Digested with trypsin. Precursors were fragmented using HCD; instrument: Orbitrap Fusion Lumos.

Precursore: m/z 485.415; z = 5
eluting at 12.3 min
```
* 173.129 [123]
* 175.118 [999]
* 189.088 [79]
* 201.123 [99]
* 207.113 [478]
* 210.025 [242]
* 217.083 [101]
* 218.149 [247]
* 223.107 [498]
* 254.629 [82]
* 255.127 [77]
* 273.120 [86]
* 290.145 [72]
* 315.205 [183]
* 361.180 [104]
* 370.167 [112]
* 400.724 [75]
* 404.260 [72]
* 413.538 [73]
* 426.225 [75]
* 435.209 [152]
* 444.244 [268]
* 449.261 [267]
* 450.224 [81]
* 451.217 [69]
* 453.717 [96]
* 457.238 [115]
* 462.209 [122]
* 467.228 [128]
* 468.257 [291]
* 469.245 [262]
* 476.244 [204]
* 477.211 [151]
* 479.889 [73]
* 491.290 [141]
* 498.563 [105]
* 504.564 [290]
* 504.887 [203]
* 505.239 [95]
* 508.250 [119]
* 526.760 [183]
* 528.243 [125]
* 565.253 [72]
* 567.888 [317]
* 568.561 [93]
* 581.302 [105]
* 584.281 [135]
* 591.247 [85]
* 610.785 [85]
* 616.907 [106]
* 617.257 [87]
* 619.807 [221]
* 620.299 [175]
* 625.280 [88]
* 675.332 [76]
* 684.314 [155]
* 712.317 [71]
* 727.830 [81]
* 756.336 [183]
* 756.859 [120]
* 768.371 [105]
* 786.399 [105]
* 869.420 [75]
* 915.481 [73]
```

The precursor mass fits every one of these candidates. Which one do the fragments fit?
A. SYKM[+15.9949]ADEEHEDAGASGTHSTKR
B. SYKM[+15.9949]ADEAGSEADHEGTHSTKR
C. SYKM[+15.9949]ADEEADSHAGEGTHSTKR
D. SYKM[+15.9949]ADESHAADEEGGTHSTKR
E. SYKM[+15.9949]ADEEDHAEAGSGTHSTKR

B fits best.

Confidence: 99%
Identified fragments:
175.118,y(1)
223.107,a(2)
361.180,b(3)-18
404.260,y(3)
413.538,y(11)^3
491.290,y(4)
504.564,y(14)^3
526.760,y(9)^2
528.243,y(15)^3
584.281,y(10)^2
610.785,y(11)-18^2
684.314,y(12)^2
727.830,y(13)^2
756.336,y(14)^2